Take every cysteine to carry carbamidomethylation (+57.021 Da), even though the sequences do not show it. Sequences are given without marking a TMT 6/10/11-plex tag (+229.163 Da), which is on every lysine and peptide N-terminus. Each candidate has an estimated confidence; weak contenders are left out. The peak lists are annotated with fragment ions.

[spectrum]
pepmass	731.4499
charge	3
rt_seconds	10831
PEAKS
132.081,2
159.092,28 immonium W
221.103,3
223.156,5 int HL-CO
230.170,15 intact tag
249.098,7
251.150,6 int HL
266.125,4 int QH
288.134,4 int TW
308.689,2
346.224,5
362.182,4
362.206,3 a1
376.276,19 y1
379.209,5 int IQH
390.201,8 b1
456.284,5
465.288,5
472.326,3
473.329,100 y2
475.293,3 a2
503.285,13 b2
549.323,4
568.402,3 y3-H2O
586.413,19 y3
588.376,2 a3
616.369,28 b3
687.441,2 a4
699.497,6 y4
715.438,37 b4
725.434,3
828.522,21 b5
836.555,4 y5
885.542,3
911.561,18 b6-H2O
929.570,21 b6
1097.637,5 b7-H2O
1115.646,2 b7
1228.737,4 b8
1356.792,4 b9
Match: CILVITWIQHLIPK, probability 0.99
Calculated monoisotopic mass: 2191.3321 Da
Intensity explained: 89%
Bonds covered: 13 of 13
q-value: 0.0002
Protein match: Proteasome activator complex subunit 2 (PSME2, Q9UL46)
Location: 118-131
Protein's organism: Homo sapiens
Neutral mass: 2191.328 Da
Order not shown by the fragments: none

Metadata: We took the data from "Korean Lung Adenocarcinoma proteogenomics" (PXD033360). The origin of the sample is Homo sapiens. Enzyme: trypsin. Spectra from Q Exactive, fragmentation method HCD.